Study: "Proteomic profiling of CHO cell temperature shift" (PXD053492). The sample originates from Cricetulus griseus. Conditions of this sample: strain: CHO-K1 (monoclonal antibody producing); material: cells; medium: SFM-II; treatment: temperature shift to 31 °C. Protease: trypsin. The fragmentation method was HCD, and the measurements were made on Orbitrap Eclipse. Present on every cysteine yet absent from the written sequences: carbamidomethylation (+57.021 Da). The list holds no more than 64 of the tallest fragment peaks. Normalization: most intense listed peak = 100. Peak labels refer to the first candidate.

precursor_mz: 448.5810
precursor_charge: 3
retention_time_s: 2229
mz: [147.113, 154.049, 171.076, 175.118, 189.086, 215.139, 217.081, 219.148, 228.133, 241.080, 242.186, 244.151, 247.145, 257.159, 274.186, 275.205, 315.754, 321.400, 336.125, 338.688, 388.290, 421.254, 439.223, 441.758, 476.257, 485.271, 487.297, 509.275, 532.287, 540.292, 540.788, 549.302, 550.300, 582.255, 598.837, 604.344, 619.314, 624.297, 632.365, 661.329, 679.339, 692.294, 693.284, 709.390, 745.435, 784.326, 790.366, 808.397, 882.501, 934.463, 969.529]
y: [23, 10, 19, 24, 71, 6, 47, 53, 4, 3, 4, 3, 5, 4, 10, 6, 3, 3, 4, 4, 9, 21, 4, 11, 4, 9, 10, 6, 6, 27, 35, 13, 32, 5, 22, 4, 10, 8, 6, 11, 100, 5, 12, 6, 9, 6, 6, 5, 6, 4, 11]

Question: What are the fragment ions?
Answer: 147.113 is y1, 219.148 is a2, 247.145 is b2, 275.205 is y2, 388.290 is y3, 441.758 is y7 2+, 485.271 is y8 2+, 540.292 is y9-H2O 2+, 540.788 is y9-NH3 2+, 549.302 is y9 2+, 598.837 is y10 2+, 632.365 is y5, 745.435 is y6, 882.501 is y7, 969.529 is y8

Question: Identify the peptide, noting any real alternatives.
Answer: {"FVQSHLEDLKK": "confident"}

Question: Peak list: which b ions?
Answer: b2.

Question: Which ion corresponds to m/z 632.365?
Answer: For m/z 632.365, the assignment is y5: the last 5 residues (EDLKK), charge 1+.

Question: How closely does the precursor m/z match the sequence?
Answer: Theoretical m/z 448.5821; mass error -2.5 ppm.

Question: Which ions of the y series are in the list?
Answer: y1, y2, y3, y5, y6, y7, y8, y9 and y10.